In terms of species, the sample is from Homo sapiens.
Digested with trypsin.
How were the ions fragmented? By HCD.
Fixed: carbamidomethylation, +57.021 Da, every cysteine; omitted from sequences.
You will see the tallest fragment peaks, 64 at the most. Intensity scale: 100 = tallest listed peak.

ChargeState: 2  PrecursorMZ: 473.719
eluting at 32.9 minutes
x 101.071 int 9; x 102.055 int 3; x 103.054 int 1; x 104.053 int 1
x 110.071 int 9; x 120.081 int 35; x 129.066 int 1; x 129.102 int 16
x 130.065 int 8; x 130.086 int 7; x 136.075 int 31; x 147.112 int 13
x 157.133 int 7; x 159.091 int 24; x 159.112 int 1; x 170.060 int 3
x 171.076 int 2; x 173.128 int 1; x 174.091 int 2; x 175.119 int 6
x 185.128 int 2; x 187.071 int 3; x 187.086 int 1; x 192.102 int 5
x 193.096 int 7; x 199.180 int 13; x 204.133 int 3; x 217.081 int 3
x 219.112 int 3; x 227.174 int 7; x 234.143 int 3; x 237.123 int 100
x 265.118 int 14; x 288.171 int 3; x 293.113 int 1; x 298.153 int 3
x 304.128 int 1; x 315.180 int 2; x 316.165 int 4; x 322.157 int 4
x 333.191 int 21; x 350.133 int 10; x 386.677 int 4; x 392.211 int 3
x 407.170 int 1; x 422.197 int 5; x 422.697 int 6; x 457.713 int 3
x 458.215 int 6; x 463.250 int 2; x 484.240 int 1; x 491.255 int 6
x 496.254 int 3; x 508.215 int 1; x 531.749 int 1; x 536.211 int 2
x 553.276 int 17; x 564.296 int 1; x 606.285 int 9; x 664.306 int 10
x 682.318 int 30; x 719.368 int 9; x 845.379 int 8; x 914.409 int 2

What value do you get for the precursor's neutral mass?
Mass (neutral) 945.423 Da, computed as (m/z − 1.00728) × 2.

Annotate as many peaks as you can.
147.112 (y1); 333.191 (y2); 496.254 (y3); 553.276 (y4); 682.318 (y5); 845.379 (y6); 265.118 (b2); 129.102 (y1-H2O); 130.086 (y1-NH3); 315.180 (y2-H2O); 316.165 (y2-NH3); 664.306 (y5-H2O); 237.123 (a2); 187.071 (int. EG); 293.113 (int. YE); 350.133 (int. YEG); 407.170 (int. GYW); 536.211 (int. EGYW); 102.055 (imm(E)); 136.075 (imm(Y)); 159.091 (imm(W))

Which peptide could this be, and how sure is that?
TYEGYWK (prob. 0.99)

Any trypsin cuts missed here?
No missed cleavages.

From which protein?
Binder of sperm protein homolog 1 (BSPH1, Q075Z2), residues 74 to 80.

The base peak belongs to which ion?
The ion at m/z 237.123 is a2, corresponding to the first 2 residues (TY), charge 1+, minus CO.